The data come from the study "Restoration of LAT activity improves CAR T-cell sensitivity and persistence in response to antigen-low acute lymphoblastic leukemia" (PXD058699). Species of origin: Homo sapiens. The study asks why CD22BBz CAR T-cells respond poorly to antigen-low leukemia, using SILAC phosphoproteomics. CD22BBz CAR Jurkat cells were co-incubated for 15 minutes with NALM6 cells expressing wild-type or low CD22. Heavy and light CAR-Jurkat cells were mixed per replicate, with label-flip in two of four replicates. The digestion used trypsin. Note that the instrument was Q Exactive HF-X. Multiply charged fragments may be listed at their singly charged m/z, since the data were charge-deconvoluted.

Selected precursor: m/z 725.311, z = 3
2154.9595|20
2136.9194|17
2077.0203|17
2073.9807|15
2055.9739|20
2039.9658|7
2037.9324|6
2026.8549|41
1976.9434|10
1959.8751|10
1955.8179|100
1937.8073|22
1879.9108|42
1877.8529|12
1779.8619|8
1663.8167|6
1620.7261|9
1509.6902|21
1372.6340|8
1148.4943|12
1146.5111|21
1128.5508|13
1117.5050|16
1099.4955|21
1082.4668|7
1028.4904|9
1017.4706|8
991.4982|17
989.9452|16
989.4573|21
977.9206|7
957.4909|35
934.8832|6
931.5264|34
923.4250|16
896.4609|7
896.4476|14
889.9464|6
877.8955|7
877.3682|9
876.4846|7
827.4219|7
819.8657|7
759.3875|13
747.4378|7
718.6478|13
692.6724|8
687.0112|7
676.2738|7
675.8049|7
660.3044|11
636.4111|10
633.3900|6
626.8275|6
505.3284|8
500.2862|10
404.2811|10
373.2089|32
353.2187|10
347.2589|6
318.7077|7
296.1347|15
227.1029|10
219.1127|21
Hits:
  FASDDEHDEHDENGATGPVK(+4.03): 99%
Modified residues: a SILAC label on K20
Calculated monoisotopic mass: 2172.9134 Da
Bonds covered: 15 of 19
Protein: Lupus La protein (SSB, P05455)
Position in protein: 364-383
Organism: Homo sapiens
Measured neutral mass: 2172.911 Da
Annotation:
y18	1955.8179
y19	2026.8549
y18-H2O	1937.8073
b2	219.1127
y14	1509.6902
y10	991.4982
y11	1128.5508
y4	404.2811
y15-H2O	1620.7261
y16^2	877.3682
y5	505.3284
y13	1372.6340
y9	876.4846
y8	747.4378
y15^2	819.8657
y7	633.3900
y17^2	934.8832
y3	347.2589